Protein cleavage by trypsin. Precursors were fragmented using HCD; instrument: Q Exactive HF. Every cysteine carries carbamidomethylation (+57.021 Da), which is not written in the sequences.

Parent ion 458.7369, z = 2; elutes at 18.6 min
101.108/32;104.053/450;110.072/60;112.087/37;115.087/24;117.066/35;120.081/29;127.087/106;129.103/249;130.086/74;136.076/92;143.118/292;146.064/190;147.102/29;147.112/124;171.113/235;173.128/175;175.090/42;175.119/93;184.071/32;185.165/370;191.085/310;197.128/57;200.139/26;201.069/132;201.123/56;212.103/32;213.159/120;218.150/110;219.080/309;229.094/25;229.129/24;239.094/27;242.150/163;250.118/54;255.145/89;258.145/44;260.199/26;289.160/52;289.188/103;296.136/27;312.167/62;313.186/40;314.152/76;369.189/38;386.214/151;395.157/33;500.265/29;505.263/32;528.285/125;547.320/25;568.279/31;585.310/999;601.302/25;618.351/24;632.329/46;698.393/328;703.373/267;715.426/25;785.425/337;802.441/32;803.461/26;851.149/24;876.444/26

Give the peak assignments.
175.12 = y1 +R, 386.21 = y4 +GGP, 229.13 = y5(2+) +A, 528.29 = y6 +A, 585.31 = y7 +G, 698.39 = y8 +I, 785.43 = y9 +S, 219.08 = b2 +MS, 255.15 = y2-NH3, 312.17 = y3-NH3, 369.19 = y4-NH3, 568.28 = y7-NH3, 201.07 = b2-H2O, 314.15 = b3-H2O, 191.09 = a2, 143.12 = internal IG-CO, 171.11 = internal IG, 173.13 = internal SI-CO, 201.12 = internal SI, 212.10 = internal GGP, 242.15 = internal IGA, 258.15 = internal SIG, 313.19 = internal IGAA, 104.05 = immonium M, 112.09 = immonium R-NH3

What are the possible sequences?
MSIGAAGGPR (secure)

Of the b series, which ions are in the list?
b2.